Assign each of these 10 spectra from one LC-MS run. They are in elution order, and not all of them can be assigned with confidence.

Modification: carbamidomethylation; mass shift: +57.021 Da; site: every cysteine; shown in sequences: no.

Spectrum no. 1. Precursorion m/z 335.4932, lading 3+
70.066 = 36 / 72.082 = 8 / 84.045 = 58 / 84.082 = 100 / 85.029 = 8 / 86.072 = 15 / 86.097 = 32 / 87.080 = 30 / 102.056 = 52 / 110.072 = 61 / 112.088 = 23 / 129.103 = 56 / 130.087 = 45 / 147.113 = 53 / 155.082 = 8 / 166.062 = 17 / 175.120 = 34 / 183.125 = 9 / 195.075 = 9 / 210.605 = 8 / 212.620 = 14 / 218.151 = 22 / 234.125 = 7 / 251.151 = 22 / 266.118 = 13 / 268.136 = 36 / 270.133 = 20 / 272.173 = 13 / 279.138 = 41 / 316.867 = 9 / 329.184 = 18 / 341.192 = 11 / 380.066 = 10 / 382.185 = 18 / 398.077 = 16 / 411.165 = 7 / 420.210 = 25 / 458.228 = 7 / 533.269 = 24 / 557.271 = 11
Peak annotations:
y1 +K: 147.113
y2 +A: 218.151
y1-H2O: 129.103
y1-NH3: 130.087
y3-H2O: 329.184
y4-H2O: 458.228
b2-H2O: 268.136
b3-H2O: 382.185
a1: 102.056
imm E-H2O: 84.045
imm K-NH3: 84.082
imm R-NH3: 112.088
Best candidate: ERNEEEAK
Conf.: high
Calculated monoisotopic mass: 1003.4571 Da | Precursor mass error: +0.7 ppm | Bond coverage: 2 of 7 | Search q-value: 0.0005 | Protein: Serine/Arginine-related protein 53 (RSRC1, Q96IZ7) | Neutral mass: 1003.458 Da | Residues the ladder does not order: E1-E6

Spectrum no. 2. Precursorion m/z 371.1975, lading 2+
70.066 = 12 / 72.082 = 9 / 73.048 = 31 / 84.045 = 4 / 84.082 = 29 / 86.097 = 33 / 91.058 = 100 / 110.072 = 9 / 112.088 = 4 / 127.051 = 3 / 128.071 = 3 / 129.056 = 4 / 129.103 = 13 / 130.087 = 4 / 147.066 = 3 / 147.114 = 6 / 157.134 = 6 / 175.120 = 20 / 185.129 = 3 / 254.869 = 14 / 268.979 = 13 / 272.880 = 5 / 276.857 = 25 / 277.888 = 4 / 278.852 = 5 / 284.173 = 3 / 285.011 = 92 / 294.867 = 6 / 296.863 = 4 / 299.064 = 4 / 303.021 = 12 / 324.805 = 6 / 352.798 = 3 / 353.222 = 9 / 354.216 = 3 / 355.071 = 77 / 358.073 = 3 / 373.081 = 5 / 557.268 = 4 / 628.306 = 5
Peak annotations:
y1 +K: 147.114
y2 +H: 284.173
y5 +DGT: 557.268
y6 +A: 628.306
b2 +IA: 185.129
y1-H2O: 129.103
y1-NH3: 130.087
a2: 157.134
imm K-NH3: 84.082
imm L/I: 86.097
imm H: 110.072
Best candidate: IADGTHK
Conf.: high
Calculated monoisotopic mass: 740.3817 Da | Precursor mass error: -1.7 ppm | Bond coverage: 4 of 6 | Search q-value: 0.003 | Protein: Tyrosyl-DNA phosphodiesterase 1 (TDP1, Q9NUW8) | Neutral mass: 740.380 Da | Residues the ladder does not order: D3-T5

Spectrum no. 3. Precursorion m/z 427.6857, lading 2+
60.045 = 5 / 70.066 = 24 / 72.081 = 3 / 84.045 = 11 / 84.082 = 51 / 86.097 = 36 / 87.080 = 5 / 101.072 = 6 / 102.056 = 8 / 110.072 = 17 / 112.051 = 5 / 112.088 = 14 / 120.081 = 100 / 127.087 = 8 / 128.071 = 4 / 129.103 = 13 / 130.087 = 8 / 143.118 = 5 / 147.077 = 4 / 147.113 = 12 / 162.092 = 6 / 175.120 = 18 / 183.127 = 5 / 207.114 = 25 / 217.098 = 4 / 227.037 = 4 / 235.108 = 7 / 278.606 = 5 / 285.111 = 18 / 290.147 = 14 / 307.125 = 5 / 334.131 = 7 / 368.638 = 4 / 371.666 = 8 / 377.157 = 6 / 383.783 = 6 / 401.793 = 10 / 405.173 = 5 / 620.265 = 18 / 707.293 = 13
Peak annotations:
y1 +R: 175.120
y2 +D: 290.147
y3 +D: 405.173
y5 +SQ: 620.265
y6 +S: 707.293
b2 +FS: 235.108
b2-H2O: 217.098
a2: 207.114
imm S: 60.045
imm Q-NH3: 84.045
imm Q: 101.072
imm R-NH3: 112.088
imm F: 120.081
Best candidate: FSSQDDR
Conf.: very high
Calculated monoisotopic mass: 853.3566 Da | Precursor mass error: +0.3 ppm | Bond coverage: 5 of 6 | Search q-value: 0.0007 | Protein: Arginine/serine-rich protein PNISR (PNISR, Q8TF01) | Neutral mass: 853.357 Da | Residues the ladder does not order: S3-Q4

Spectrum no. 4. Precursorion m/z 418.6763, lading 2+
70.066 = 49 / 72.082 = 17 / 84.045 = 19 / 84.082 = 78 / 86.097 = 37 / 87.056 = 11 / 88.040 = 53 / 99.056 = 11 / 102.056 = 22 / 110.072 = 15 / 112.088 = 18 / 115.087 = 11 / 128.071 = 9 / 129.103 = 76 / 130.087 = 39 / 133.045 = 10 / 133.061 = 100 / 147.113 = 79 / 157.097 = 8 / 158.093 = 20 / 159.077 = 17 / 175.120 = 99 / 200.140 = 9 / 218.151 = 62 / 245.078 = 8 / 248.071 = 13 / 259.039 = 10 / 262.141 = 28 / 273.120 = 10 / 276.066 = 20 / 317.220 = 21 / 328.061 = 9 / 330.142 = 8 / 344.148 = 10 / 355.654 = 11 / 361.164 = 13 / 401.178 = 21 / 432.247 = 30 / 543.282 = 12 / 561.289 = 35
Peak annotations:
y1 +K: 147.113
y2 +A: 218.151
y3 +V: 317.220
y4 +D: 432.247
y5 +E: 561.289
y6(2+) +C: 361.164
b2 +DC: 276.066
y1-H2O: 129.103
y1-NH3: 130.087
y2-H2O: 200.140
y5-H2O: 543.282
a1: 88.040
a2: 248.071
int(EDV): 344.148
imm V: 72.082
imm E-H2O: 84.045
imm K-NH3: 84.082
imm E: 102.056
imm C(cam): 133.045
Best candidate: DCEDVAK
Conf.: very high
Calculated monoisotopic mass: 835.3382 Da | Precursor mass error: -0.2 ppm | Bond coverage: 6 of 6 | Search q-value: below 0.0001 | Protein: Armadillo repeat-containing protein 6 (ARMC6, Q6NXE6) | Neutral mass: 835.338 Da | Residues the ladder does not order: none

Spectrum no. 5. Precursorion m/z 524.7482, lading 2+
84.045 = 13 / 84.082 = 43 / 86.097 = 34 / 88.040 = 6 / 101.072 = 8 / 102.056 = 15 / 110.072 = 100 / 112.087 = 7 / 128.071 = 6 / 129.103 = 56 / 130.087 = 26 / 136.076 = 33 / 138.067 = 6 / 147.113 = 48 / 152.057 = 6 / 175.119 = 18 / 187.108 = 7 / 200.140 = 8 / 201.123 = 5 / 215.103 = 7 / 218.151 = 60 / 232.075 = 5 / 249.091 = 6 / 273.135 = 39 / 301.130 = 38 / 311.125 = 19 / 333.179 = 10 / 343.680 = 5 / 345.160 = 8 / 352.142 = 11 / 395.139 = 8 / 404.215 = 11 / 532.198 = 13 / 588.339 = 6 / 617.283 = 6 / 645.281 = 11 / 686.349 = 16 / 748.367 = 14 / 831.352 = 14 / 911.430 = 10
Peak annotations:
y1 +K: 147.113
y2 +A: 218.151
y3 +D: 333.179
y4 +A: 404.215
y6 +AI: 588.339
y7 +C: 748.367
y8 +Y: 911.430
b2 +HY: 301.130
b4 +CA: 532.198
b5 +I: 645.281
b7 +AD: 831.352
y1-H2O: 129.103
y1-NH3: 130.087
y2-H2O: 200.140
y2-NH3: 201.123
a2: 273.135
int(CA): 232.075
int(CAI): 345.160
int(YCA): 395.139
imm K-NH3: 84.082
imm L/I: 86.097
imm D: 88.040
imm H: 110.072
imm Y: 136.076
Best candidate: HYCAIADAK
Conf.: very high
Calculated monoisotopic mass: 1047.4808 Da | Precursor mass error: +1.0 ppm | Bond coverage: 8 of 8 | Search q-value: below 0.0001 | Protein: 1-phosphatidylinositol 4,5-bisphosphate phosphodiesterase gamma-2 (PLCG2, P16885) | Neutral mass: 1047.482 Da | Residues the ladder does not order: none

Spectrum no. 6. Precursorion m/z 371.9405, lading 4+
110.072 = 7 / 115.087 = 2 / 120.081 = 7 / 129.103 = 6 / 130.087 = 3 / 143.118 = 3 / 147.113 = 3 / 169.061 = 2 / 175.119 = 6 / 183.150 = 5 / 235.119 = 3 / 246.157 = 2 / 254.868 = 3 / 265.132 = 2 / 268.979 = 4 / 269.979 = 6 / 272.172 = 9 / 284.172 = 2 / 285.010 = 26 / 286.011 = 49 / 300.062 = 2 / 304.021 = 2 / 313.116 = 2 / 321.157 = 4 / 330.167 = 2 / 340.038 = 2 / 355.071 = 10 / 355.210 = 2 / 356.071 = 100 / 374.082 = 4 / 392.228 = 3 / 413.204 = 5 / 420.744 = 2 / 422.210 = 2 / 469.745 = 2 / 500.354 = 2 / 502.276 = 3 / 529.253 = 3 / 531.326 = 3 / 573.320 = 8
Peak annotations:
y1 +R: 175.119
y2 +P: 272.172
y4 +PC: 529.253
y4(2+): 265.132
b2 +PH: 235.119
b6(2+): 330.167
b8(2+) +PS: 422.210
b8-H2O(2+): 413.204
b9-H2O(2+): 469.745
imm H: 110.072
Best candidate: PHSSLHPSIPCPR
Conf.: high
Calculated monoisotopic mass: 1483.7354 Da | Precursor mass error: -1.7 ppm | Bond coverage: 6 of 12 | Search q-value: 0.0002 | Protein: Stimulator of interferon genes protein (STING1, Q86WV6) | Neutral mass: 1483.733 Da | Residues the ladder does not order: P1-H2, S3-H6, P7-S8, P10-C11

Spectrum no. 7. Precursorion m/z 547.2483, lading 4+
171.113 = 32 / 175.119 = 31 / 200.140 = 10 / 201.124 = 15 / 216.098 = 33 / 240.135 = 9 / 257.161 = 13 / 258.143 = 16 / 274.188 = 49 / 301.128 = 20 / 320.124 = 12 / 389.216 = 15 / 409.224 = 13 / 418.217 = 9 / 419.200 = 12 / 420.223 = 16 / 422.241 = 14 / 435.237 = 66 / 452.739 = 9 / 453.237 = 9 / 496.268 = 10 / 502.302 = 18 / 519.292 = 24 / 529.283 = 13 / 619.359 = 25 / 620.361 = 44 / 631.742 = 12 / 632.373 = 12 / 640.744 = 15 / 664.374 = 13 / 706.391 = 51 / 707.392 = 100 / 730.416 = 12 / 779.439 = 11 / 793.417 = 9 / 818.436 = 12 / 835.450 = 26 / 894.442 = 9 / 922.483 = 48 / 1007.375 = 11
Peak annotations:
y3 +FQK: 422.241
y5 +EL: 664.374
y6 +E: 793.417
b2 +YH: 301.128
b10(2+): 640.744
y2-H2O: 257.161
y2-NH3: 258.143
b10-H2O(2+): 631.742
Best candidate: YHTCHNEHSNLEELFQK
Conf.: high
Calculated monoisotopic mass: 2184.9647 Da | Precursor mass error: -0.3 ppm | Bond coverage: 5 of 16 | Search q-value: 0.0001 | Protein: Transmembrane protein 87B (TMEM87B, Q96K49) | Neutral mass: 2184.964 Da | Residues the ladder does not order: Y1-H2, T3-N10, E13-L14, F15-K17

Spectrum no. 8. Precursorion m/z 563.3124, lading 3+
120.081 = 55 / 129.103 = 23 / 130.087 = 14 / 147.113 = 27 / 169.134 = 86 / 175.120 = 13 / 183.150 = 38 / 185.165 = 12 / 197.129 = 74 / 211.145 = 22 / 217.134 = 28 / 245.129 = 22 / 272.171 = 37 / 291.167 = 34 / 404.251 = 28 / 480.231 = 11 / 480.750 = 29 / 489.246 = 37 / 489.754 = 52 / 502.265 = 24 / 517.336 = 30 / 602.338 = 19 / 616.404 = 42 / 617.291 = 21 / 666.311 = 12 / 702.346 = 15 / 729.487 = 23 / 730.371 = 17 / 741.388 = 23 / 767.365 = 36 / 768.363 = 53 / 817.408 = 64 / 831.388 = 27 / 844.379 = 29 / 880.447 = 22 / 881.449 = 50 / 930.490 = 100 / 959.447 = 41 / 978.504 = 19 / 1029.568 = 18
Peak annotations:
y1 +K: 147.113
y3 +GS: 291.167
y4 +I: 404.251
y5 +L: 517.336
y6 +V: 616.404
y7 +I: 729.487
b6: 702.346
b7 +E: 831.388
b8 +Q: 959.447
b8(2+): 480.231
y1-H2O: 129.103
y1-NH3: 130.087
Best candidate: ISREESEQIVLIGSK
Conf.: very high
Calculated monoisotopic mass: 1686.9152 Da | Precursor mass error: +0.1 ppm | Bond coverage: 8 of 14 | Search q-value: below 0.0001 | Protein: Tyrosine-protein kinase SYK (SYK, P43405) | Neutral mass: 1686.915 Da | Residues the ladder does not order: I1-S6, G13-S14

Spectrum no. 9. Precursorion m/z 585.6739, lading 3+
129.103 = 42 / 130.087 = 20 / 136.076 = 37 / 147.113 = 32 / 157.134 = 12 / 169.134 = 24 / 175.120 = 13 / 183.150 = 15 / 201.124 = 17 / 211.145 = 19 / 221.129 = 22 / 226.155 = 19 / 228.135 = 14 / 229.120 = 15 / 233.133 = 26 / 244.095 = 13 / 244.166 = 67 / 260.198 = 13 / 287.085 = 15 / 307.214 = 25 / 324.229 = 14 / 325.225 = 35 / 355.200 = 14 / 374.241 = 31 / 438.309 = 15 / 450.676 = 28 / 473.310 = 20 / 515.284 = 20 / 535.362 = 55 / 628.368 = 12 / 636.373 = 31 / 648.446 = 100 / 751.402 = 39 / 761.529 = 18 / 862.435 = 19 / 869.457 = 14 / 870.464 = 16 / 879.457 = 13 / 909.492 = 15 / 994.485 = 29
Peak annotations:
y1 +K: 147.113
y2 +L: 260.198
y3 +N: 374.241
y4 +V: 473.310
y5 +Y: 636.373
y6 +D: 751.402
y7 +Q: 879.457
y8 +D: 994.485
b2 +KP: 226.155
b3 +V: 325.225
b5 +PL: 535.362
b6 +L: 648.446
b7 +L: 761.529
y1-H2O: 129.103
y1-NH3: 130.087
y7-NH3: 862.435
b3-H2O: 307.214
int(PL-CO): 183.150
int(LD-CO): 201.124
int(PL): 211.145
int(NL): 228.135
int(LD): 229.120
int(DQ): 244.095
int(PLL): 324.229
imm Y: 136.076
Best candidate: KPVPLLLDQDYVNLK
Conf.: very high
Calculated monoisotopic mass: 1753.9978 Da | Precursor mass error: +1.2 ppm | Bond coverage: 12 of 14 | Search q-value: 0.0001 | Protein: Cyclin-L2 (CCNL2, Q96S94) | Neutral mass: 1754.000 Da | Residues the ladder does not order: K1-P2, P4-L5

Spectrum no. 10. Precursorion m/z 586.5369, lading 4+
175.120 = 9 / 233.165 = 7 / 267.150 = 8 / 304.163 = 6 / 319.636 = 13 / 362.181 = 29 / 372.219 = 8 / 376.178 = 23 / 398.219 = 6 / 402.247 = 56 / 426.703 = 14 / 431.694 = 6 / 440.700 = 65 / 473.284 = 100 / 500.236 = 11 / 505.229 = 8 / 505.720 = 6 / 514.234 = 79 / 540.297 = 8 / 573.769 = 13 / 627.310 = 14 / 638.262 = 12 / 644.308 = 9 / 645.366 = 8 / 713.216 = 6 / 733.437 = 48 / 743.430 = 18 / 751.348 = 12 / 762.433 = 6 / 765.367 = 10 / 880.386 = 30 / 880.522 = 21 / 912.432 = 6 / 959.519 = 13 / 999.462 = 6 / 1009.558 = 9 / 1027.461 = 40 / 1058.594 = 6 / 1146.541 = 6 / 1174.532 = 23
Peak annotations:
y1 +R: 175.120
y4 +QLG: 473.284
y9(2+): 540.297
y11(2+) +PL: 645.366
Best candidate: DDMEELASYPLDQHLIQLGR
Conf.: low
Neutral mass: 2342.118 Da
Likely also present: DHRDNLEFFLAGIGR, 3+, precursor 587.30. Ions: y4 402.247, b5 638.262, y7 733.437, b6 751.348, b7 880.386, b8 1027.461, b9 1174.532

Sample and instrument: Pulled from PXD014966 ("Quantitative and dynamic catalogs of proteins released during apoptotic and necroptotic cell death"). Sample organism: Homo sapiens. The study maps proteins released by human myeloid cells undergoing TNF-induced apoptosis or necroptosis using label-free proteomics in time-course experiments. These runs are total proteomes of cells treated with vehicle, a caspase inhibitor, or TNF plus a SMAC mimetic for 1 to 7 hours. Digestion: trypsin. Fragmentation | HCD.